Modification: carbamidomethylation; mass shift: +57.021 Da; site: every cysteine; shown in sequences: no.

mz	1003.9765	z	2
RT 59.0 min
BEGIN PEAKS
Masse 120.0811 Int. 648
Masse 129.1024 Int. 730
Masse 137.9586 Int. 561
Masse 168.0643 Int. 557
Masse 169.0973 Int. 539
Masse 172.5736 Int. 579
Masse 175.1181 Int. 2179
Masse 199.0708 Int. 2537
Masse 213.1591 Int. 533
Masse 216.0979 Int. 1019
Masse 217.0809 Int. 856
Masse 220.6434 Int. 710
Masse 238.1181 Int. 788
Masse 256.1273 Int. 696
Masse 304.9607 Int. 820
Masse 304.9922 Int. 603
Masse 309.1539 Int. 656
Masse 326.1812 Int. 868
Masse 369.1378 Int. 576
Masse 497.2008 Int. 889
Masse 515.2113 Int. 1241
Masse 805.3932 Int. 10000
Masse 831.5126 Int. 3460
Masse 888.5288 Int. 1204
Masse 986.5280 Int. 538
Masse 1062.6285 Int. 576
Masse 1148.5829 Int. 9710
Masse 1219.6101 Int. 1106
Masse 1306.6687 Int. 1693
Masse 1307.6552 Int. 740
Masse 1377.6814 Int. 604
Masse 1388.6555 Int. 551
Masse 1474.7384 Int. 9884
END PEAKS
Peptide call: QSTSEPASAPFVPFSGGGQR - 90%
Mods: none | Elemental formula: C87H131N25O30 | Mass error: -5.4 ppm | Share of listed intensity explained: 74% | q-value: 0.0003 | Species: Mus musculus | Order taken from the database: Q1-S2, T3-E5, P10-V12, P13-Q19
Identified fragments: 175.1181 y(1) | 805.3932 y(8) | 1148.5829 y(11) | 1219.6101 y(12) | 1306.6687 y(13) | 1377.6814 y(14) | 1474.7384 y(15) | 216.0979 b(2) | 199.0708 b(2)-17 | 515.2113 b(5)-18 | 169.0973 int PA | 217.0809 int SE | 238.1181 int PAS-18 | 256.1273 int PAS | 120.0811 imm F

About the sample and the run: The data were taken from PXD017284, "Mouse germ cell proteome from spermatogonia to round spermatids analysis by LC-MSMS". Sample source (organism): Mus musculus. The sample: material: male germ cells; fraction: fraction 3. The peptides come from proteins digested with trypsin. The instrument was Q Exactive HF, and the fragmentation method was HCD.